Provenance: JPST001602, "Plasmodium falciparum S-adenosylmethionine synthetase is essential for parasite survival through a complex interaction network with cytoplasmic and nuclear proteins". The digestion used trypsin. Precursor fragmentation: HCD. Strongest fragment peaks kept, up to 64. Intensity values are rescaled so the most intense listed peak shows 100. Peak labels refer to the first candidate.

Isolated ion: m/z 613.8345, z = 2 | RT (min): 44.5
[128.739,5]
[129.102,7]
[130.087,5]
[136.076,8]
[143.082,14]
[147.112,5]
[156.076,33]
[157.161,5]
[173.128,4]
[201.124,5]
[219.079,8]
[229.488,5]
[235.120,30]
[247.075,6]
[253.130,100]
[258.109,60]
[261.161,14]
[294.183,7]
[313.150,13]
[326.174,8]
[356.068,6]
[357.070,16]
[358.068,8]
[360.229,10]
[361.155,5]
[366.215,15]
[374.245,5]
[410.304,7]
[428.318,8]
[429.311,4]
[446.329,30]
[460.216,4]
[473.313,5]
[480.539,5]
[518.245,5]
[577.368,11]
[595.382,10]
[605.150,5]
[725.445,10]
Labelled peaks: 156.076 y1 | 253.130 y2 | 366.215 y3 | 143.082 b2 | 258.109 b3 | 235.120 y2-18 | 219.079 internal DM-28 | 247.075 internal DM | 261.161 internal LF | 360.229 internal FLV | 374.245 internal LFL | 473.313 internal LFLV
Interpretation: AADMLFLVLPH - very high
Modifications: none; Calculated mass: 1225.6529 Da; Bonds covered: 5 of 10; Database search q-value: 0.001